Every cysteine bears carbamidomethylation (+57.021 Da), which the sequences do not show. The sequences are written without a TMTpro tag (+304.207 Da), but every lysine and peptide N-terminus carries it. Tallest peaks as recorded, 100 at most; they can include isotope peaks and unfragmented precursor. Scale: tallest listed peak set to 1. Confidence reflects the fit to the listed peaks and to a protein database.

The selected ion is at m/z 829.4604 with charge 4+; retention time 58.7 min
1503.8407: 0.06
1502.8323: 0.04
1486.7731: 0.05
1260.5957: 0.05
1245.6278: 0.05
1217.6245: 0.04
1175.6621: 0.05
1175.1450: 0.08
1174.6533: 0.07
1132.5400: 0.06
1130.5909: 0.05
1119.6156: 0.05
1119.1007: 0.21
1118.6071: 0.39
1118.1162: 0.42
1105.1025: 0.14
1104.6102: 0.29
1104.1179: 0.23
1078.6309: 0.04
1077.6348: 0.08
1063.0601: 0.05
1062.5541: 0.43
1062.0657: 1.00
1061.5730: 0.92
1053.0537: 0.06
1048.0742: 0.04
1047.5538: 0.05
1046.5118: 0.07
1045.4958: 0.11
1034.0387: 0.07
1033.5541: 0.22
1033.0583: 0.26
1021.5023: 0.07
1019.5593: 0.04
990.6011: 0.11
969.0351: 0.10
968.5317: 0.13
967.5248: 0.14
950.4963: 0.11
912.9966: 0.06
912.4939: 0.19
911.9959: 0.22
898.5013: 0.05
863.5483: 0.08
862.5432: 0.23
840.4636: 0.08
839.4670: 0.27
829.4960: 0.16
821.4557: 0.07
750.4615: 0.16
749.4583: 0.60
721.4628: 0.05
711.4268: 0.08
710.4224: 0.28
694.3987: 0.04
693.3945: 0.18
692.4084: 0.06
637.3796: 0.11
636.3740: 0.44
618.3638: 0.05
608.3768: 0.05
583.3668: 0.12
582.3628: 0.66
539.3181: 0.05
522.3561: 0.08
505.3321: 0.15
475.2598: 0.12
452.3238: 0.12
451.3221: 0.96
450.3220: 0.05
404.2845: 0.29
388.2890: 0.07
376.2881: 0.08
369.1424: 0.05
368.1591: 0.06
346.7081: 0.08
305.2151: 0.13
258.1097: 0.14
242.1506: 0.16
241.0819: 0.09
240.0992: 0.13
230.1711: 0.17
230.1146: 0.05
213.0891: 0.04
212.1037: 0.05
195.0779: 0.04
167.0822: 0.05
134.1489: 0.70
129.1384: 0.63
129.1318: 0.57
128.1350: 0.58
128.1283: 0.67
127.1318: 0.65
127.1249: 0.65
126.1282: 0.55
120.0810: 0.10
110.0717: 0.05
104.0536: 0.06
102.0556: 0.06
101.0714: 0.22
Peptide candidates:
- VTMILQSPSFREELEGLIQEQMK, probability 99%
Elemental formula: C134[13C]14H246N32[15N]4O44S2
Mass error: +6.4 ppm
Bonds covered: 16 of 22
From protein: Beta-adducin (Add2, Q9QYB8)
Position in protein: 54-76
Observed mass: 3313.812 Da
Order taken from the database: P8-E13, L14-E15
Explained peaks: 101.0714 (imm Q), 102.0556 (imm E), 104.0536 (imm M), 120.0810 (imm F), 126.1282 (reporter ion), 127.1249 (reporter ion), 127.1318 (reporter ion), 128.1283 (reporter ion), 128.1350 (reporter ion), 129.1318 (reporter ion), 129.1384 (reporter ion), 134.1489 (reporter ion), 230.1146 (internal QE-CO), 240.0992 (internal QE-H2O), 242.1506 (internal LQ), 258.1097 (internal QE), 305.2151 (tag ion), 376.2881 (a1), 404.2845 (b1), 451.3221 (y1), 452.3238 (y1 iso1), 475.2598 (y5-H2O^2), 505.3321 (b2), 582.3628 (y2), 583.3668 (y2 iso1), 608.3768 (a3), 618.3638 (b3-H2O), 636.3740 (b3), 637.3796 (b3 iso1), 692.4084 (y3-H2O), 693.3945 (y3-NH3), 694.3987 (y3-NH3 iso1), 710.4224 (y3), 711.4268 (y3 iso1), 721.4628 (a4), 749.4583 (b4), 750.4615 (b4 iso1), 821.4557 (y4-H2O), 839.4670 (y4), 840.4636 (y4 iso1), 862.5432 (b5), 863.5483 (b5 iso1), 911.9959 (b13^2), 912.4939 (b13^2 iso1), 912.9966 (b13^2 iso2), 950.4963 (y5-NH3), 967.5248 (y5), 968.5317 (y5 iso1), 990.6011 (b6), 1033.0583 (b15^2), 1033.5541 (b15^2 iso1), 1053.0537 (b16-NH3^2), 1061.5730 (b16^2), 1062.0657 (b16^2 iso1), 1062.5541 (y15-NH3^2), 1063.0601 (y15-NH3^2 iso1), 1077.6348 (b7), 1078.6309 (b7 iso1), 1118.1162 (b17^2), 1174.6533 (b18^2), 1175.1450 (b18^2 iso1)

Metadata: Sample origin: Mus musculus. Experimental condition: material: medial prefrontal cortex. Enzymatic digestion was performed using trypsin. What were the spectra measured on? Orbitrap Fusion Lumos.